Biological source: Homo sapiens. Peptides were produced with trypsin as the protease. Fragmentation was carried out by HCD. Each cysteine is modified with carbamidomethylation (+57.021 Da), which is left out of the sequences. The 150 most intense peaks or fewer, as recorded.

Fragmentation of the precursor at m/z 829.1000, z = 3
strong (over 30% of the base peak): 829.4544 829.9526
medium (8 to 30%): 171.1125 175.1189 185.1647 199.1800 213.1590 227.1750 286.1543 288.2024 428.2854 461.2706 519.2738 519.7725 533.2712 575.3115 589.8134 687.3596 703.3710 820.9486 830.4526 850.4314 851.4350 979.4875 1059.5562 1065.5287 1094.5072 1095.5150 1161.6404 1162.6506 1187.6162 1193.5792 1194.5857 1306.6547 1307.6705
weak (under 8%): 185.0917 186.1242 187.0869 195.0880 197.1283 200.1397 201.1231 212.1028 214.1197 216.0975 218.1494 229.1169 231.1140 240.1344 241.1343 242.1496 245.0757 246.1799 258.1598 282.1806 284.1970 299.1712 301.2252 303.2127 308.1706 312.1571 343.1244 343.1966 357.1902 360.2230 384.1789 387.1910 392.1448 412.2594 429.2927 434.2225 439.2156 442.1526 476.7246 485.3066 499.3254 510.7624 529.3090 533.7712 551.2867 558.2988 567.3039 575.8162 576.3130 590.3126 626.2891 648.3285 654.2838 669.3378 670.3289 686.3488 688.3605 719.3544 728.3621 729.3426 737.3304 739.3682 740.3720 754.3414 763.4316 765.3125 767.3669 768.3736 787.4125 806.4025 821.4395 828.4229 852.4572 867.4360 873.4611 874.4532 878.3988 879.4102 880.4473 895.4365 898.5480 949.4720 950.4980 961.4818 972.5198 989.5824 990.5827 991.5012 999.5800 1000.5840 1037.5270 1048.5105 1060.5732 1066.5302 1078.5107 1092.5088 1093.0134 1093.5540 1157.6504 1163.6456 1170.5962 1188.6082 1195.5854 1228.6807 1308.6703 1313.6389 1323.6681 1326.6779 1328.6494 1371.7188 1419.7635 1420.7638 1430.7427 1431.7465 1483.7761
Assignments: [(246.1799, "y2 +VK"), (360.2230, "y3 +N"), (461.2706, "y4 +T"), (575.3115, "y5 +N"), (703.3710, "y6 +Q"), (850.4314, "y7 +F"), (979.4875, "y8 +E"), (1094.5072, "y9 +D"), (1193.5792, "y10 +V"), (1306.6547, "y11 +I"), (1419.7635, "y12 +I"), (171.1125, "b2 +LG"), (284.1970, "b3 +I"), (412.2594, "b4 +Q"), (1065.5287, "b10"), (533.2712, "b10 2+"), (589.8134, "b11 2+ +I"), (343.1966, "y3-NH3"), (686.3488, "y6-NH3"), (961.4818, "y8-H2O"), (1092.5088, "y19-NH3 2+"), (1048.5105, "b10-NH3"), (687.3596, "b13-NH3 2+"), (299.1712, "internal GIQ"), (308.1706, "internal GHI"), (392.1448, "internal DEF"), (533.7712, "b10 2+ isotope"), (576.3130, "y5 isotope"), (590.3126, "b11 2+ isotope"), (851.4350, "y7 isotope"), (1066.5302, "b10 isotope"), (1093.0134, "y19-NH3 2+ isotope"), (1095.5150, "y9 isotope"), (1194.5857, "y10 isotope"), (1195.5854, "y10 2nd isotope"), (1420.7638, "y12 isotope")]
Candidate: LGIQTDDKGHIIVDEFQNTNVK as its M+1 isotope
Est. probability: 90%
Close rivals: none
Elemental formula: C108H174N30O37
Theoretical neutral mass: 2483.2656 Da
Bond coverage: 14 of 21
Protein match: Glutathione reductase, mitochondrial (GSR, P00390)
Protein's organism: Homo sapiens
Order not fixed by the main ion series: L1-G2, T5-H10, V21-K22